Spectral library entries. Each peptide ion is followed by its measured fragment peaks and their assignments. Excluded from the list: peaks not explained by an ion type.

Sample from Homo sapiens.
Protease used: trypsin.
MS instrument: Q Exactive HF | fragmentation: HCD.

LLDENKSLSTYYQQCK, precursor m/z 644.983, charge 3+
    136.076;27 immonium Y
    147.113;11 y1
    173.130;4 SL-28 internal
    199.181;100 a2
    201.123;6 SL internal
    217.082;7 DE-28 internal
    227.175;28 b2
    229.118;4 LD internal
    243.146;7 NK internal
    245.078;10 DE internal
    250.123;10 y2
    292.130;5 YQ internal
    360.169;8 y3-18
    361.157;7 y3-17
    378.180;8 y3
    487.216;5 DENK internal
    488.230;5 y4-18
    489.215;11 y4-17
    506.239;11 y4
    669.307;41 y5
    782.399;6 b7-18
    800.407;9 b7
    832.367;23 y6
    845.383;7 y14-17^2+
    853.886;30 y14^2+
    910.431;14 y15^2+
    933.414;18 y7
    1003.421;4 y8-17
    1020.449;29 y8
    1133.536;10 y9
    1203.546;5 y10-17
    1220.565;29 y10
Reliability: firm